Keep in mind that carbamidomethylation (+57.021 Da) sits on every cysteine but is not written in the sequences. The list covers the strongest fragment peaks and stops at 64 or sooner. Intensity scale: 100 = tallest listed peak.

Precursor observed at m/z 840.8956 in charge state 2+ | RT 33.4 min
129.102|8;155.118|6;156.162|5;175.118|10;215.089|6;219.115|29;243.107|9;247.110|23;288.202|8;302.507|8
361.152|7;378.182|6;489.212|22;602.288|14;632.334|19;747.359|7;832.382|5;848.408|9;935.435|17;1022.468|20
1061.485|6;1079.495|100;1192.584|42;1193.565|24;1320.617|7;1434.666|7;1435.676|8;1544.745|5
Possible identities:
#1 M[Oxidation]VNQLGSSTDSQELR (high, 99%)
Modified residues: oxidation on M1 | Theoretical neutral mass: 1679.7785 Da | Error: -1.1 ppm | Bonds covered: 11 of 14 | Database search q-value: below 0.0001 | From protein: t-SNARE coiled-coil homology domain-containing protein (100122560, A0A7M7HD58) | Position in protein: 43-57 | Protein's organism: Nasonia vitripennis
Explained peaks:
129.102|8 = unassigned;155.118|6 = unassigned;156.162|5 = unassigned;175.118|10 = y1;215.089|6 = unassigned;219.115|29 = a2;243.107|9 = int. NQ;247.110|23 = b2;288.202|8 = y2;302.507|8 = unassigned
361.152|7 = b3;378.182|6 = unassigned;489.212|22 = b4;602.288|14 = b5;632.334|19 = y5;747.359|7 = y6;832.382|5 = prec-NH3 2+;848.408|9 = y7;935.435|17 = y8;1022.468|20 = y9
1061.485|6 = y10-H2O;1079.495|100 = y10;1192.584|42 = y11;1193.565|24 = unassigned;1320.617|7 = y12;1434.666|7 = y13;1435.676|8 = y13 13C;1544.745|5 = unassigned

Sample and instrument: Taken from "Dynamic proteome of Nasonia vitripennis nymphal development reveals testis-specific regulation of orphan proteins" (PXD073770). Sampled organism(s): Nasonia vitripennis. Proteomic profiling of heads, legs and testes of Nasonia vitripennis males across four successive pupal stages (white, red-eyed white, bicolor, black nymph), with a focus on testis differentiation. Each tissue and stage was sampled as three independent pools of 64 wasps. The digesting enzyme was trypsin. These spectra were measured on Q Exactive HF.